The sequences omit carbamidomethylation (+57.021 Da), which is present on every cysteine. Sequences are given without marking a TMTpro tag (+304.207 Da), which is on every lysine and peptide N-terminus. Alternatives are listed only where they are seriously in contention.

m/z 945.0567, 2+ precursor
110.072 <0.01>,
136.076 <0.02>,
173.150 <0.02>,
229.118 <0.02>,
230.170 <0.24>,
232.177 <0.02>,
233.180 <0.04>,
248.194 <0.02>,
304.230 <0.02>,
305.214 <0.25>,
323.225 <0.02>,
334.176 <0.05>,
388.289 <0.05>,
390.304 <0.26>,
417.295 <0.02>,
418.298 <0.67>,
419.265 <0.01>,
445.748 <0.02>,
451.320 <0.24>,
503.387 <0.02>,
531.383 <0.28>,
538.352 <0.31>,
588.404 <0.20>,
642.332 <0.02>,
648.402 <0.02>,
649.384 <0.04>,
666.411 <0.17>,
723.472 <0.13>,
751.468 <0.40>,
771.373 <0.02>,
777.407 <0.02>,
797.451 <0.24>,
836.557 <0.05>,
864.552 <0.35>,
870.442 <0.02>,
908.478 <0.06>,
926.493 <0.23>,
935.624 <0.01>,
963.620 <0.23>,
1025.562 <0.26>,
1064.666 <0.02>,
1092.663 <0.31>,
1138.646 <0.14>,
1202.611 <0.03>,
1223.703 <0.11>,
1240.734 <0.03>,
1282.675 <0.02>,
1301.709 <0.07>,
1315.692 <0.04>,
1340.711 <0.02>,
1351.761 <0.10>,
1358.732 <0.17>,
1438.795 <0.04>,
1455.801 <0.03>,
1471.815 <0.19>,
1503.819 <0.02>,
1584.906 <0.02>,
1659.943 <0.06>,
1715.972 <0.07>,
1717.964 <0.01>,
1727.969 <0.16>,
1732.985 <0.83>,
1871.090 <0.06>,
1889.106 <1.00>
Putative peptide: ILGYIVEMQSK
Probability correct: 99%
Molecular formula: C74[13C]14H147N15[15N]4O23S; Monoisotopic mass: 1888.0989 Da; Bond coverage: 10 of 10; Protein match: Titin (TTN, A0A9F5I8Y1); Neutral mass: 1888.099 Da; Stretches of unproven order: none
Labelled peaks: 136.076 -> immonium Y; 229.118 -> int VE; 305.214 -> whole tag; 334.176 -> int LGY; 390.304 -> a1; 418.298 -> b1; 451.320 -> y1; 503.387 -> a2; 531.383 -> b2; 538.352 -> y2; 588.404 -> b3; 648.402 -> y3-H2O; 649.384 -> y3-NH3; 666.411 -> y3; 723.472 -> a4; 751.468 -> b4; 797.451 -> y4; 836.557 -> a5; 864.552 -> b5; 908.478 -> y5-H2O; 926.493 -> y5; 935.624 -> a6; 963.620 -> b6; 1025.562 -> y6; 1064.666 -> a7; 1092.663 -> b7; 1138.646 -> y7; 1223.703 -> b8; 1301.709 -> y8; 1340.711 -> y9-H2O; 1351.761 -> b9; 1358.732 -> y9; 1438.795 -> b10; 1471.815 -> y10; 1889.106 -> precursor

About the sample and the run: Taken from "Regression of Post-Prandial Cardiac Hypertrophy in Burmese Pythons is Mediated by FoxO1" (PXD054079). The analysed material came from Python bivittatus. Sample details: material: heart ventricle tissue; mixed: pooled feeding timepoints (TMT multiplex). The protease used was trypsin. Spectrometer: Q Exactive HF-X. Multiply charged fragments may be listed at their singly charged m/z, since the data were charge-deconvoluted.